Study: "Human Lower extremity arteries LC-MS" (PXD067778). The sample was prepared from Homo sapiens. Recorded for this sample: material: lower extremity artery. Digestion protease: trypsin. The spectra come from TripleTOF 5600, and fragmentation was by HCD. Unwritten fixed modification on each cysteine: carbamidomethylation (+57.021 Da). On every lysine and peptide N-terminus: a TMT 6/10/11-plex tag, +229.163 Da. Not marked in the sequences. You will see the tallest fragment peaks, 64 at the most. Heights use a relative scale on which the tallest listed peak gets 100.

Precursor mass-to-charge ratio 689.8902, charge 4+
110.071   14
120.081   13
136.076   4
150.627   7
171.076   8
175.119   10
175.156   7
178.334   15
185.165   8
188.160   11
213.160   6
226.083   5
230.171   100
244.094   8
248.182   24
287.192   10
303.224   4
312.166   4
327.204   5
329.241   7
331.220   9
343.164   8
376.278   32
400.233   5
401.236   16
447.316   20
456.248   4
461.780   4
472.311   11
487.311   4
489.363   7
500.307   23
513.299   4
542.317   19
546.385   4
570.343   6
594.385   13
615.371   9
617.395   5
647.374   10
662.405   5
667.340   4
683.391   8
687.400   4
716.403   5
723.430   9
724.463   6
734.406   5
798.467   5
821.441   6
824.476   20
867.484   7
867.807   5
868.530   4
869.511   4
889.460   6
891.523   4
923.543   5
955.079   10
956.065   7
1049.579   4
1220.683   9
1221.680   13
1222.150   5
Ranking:
1. GNVFSSPTAAGTPNKETAGLK with a sodium ion in place of a proton (+21.982 Da) (unlocalised): fairly high, 90%
Source protein: Caldesmon (CALD1, Q05682)
Protein positions: 719-739
Interpreted peaks:
  120.081 immonium F
  230.171 cleaved tag
  287.192 b1
  376.278 y1
  401.236 b2
  472.311 a3
  489.363 y2
  500.307 b3
  546.385 y3
  647.374 b4
  716.403 b5-H2O
  734.406 b5
  798.467 y11++
  821.441 b6
  869.511 y13++